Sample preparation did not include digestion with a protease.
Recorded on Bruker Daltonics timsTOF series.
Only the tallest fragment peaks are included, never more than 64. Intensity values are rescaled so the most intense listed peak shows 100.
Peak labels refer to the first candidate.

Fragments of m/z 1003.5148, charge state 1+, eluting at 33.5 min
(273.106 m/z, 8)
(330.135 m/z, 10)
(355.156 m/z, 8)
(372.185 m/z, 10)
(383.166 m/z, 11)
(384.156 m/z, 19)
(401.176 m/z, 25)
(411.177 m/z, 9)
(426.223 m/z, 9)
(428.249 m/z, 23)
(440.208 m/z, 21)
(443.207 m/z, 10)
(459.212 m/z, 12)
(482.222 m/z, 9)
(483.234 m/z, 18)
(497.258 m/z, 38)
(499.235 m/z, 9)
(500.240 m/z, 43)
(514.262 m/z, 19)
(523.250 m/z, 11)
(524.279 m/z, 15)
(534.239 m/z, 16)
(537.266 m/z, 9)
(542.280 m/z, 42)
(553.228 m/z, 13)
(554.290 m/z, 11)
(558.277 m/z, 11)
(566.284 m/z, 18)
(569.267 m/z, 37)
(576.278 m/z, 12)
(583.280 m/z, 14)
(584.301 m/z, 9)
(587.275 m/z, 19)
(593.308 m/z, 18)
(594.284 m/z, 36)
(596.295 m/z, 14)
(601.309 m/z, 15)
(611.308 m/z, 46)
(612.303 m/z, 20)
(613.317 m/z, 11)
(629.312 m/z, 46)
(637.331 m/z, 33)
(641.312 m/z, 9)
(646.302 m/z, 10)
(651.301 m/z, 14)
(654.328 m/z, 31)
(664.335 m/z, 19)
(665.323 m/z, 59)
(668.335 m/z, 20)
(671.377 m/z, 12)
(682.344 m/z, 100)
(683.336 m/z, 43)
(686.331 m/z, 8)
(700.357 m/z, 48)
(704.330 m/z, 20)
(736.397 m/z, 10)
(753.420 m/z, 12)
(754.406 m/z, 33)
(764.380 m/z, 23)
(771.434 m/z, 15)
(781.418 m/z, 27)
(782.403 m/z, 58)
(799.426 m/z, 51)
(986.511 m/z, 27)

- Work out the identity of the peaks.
  330.135 -> internal QNS | 372.185 -> internal NSAV | 401.176 -> internal QNSA | 428.249 -> b4 | 524.279 -> b5-H2O | 542.280 -> b5 | 558.277 -> y5-H2O | 576.278 -> y5 | 611.308 -> b6-H2O | 612.303 -> b6-NH3 | 613.317 -> b6-NH3 isotope | 629.312 -> b6 | 682.344 -> b7-H2O | 683.336 -> b7-NH3 | 686.331 -> y6-H2O | 700.357 -> b7 | 704.330 -> y6 | 771.434 -> a8 | 781.418 -> b8-H2O | 782.403 -> b8-NH3 | 799.426 -> b8 | 986.511 -> precursor-NH3

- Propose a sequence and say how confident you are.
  {"SVIQNSAVW": "99%"}

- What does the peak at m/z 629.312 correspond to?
  The signal at m/z 629.312 corresponds to b6, namely the first 6 residues (SVIQNS), charge 1+.

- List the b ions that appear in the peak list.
  b4, b5, b6, b7 and b8.

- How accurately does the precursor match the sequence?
  Calc. m/z 1003.5207, error -5.9 ppm.

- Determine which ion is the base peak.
  mz=682.344; ion=b7-H2O; description=the first 7 residues (SVIQNSA), charge 1+ after loss of water